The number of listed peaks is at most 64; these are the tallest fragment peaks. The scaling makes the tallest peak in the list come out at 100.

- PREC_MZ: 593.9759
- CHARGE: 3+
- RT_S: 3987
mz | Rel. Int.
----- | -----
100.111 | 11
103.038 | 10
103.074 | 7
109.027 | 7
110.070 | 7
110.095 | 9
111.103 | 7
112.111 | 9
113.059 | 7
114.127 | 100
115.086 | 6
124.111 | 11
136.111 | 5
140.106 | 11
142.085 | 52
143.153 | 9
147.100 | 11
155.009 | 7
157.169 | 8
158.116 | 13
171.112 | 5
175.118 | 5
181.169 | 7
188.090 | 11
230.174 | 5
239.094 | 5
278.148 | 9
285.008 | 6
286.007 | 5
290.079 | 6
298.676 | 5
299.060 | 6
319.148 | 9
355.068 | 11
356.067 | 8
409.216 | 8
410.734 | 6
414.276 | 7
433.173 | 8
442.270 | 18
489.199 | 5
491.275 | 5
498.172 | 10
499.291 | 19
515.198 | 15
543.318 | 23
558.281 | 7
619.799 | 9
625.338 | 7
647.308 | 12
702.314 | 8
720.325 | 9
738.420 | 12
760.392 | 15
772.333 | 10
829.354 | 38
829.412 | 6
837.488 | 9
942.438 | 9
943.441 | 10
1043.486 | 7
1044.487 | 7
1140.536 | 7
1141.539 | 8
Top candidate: [TMTpro]-HTPPTIGGSLPY[Phospho]R
How sure: 99%
PTMs: a TMTpro tag on the N-terminus and phosphorylation on Y12; Calculated monoisotopic mass: 1778.9041 Da; Explained intensity: 26%; Cleavages seen: 9 of 12; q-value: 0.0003; Measured neutral mass: 1778.906 Da
Identified fragments:
  175.118 y1
  515.198 y3
  772.333 y6
  829.354 y7
  942.438 y8
  1043.486 y9
  1140.536 y10
  442.270 b1
  543.318 b2
  498.172 y3-NH3
  410.734 b5-H2O(2+)
  414.276 a1
  110.070 H immonium
  943.441 y8 iso1
  1044.487 y9 iso1
  1141.539 y10 iso1

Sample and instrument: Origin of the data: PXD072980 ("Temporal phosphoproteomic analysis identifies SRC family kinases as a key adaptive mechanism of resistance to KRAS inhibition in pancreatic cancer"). Derived from Homo sapiens. Experimental condition: strain: SW1990; material: pancreatic cancer cells. Digestion was done with trypsin. MS2 spectra: HCD, acquired on Orbitrap Exploris 480.